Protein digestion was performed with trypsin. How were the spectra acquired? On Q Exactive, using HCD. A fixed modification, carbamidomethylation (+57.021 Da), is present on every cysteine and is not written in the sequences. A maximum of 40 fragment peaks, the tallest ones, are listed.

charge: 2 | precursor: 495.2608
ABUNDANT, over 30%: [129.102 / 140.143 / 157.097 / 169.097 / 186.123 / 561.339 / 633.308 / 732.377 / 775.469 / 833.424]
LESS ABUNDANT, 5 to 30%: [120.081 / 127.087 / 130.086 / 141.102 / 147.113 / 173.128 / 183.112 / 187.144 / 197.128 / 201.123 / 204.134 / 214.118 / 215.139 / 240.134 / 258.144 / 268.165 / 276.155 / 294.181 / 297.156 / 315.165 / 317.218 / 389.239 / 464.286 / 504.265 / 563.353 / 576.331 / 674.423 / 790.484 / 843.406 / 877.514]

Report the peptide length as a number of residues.
8 residues.

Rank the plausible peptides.
[Carbamyl]-LTVEDLEK
How sure: very likely

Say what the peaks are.
y1 147.11
y2 276.16
y3 389.24
y4 504.27
y5 633.31
y6 732.38
y7 833.42
b1 157.10
b2 258.14
b7 843.41
y1-17 130.09
b2-18 240.13
a1 129.10

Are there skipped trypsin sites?
Zero missed sites.

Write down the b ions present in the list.
b1, b2 and b7.

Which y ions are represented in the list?
y1, y2, y3, y4, y5, y6 and y7.